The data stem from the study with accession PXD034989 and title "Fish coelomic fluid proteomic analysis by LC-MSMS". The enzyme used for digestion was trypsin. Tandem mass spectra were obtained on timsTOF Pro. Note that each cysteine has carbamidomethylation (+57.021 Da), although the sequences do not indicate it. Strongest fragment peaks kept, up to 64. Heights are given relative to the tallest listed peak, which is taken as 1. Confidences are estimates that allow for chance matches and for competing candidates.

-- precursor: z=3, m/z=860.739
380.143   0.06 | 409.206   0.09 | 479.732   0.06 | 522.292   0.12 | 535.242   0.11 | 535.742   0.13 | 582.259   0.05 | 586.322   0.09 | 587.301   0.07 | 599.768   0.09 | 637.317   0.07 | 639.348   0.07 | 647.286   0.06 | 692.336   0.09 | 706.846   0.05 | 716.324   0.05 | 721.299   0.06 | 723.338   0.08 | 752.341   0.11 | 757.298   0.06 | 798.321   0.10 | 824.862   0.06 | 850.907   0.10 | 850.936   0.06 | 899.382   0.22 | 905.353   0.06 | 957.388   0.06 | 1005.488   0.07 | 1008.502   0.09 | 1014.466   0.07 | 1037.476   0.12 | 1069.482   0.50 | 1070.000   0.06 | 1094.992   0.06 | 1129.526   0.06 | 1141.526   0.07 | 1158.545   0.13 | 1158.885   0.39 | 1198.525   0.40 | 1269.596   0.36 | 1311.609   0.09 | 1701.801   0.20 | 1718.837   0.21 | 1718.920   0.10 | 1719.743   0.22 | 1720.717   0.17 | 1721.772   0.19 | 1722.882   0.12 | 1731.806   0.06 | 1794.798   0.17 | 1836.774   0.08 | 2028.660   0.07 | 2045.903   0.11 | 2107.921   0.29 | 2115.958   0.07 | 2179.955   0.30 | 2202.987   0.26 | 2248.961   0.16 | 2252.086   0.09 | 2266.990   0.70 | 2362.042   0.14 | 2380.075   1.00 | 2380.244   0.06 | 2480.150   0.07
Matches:
* TVLSANAEHM[+15.9949]AQIEGLM[+15.9949]DDIDFK | near certain, 99%
Modifications: oxidation on M10 and oxidation on M17
Theoretical neutral mass: 2579.1884 Da
Share of listed intensity explained: 56%
Order not shown by the fragments: T1-V2, A5-N6, A7-E8, H9-A11, G15-L16, D21-K23
Ion assignments:
y3	409.206
y4	522.292
y9++	535.242
y9++ M+1	535.742
b6	586.322
y10++	599.768
y5	637.317
b7-H2O	639.348
y6	752.341
y7	899.382
y9-CH4SO	1005.488
y9	1069.482
b11	1141.526
y10	1198.525
b12	1269.596
y11	1311.609
y15	1794.798
y19-CH4SO	2115.958
y19	2179.955
y20-CH4SO	2202.987
y20-H2O	2248.961
y20	2266.990
y21-H2O	2362.042
y21	2380.075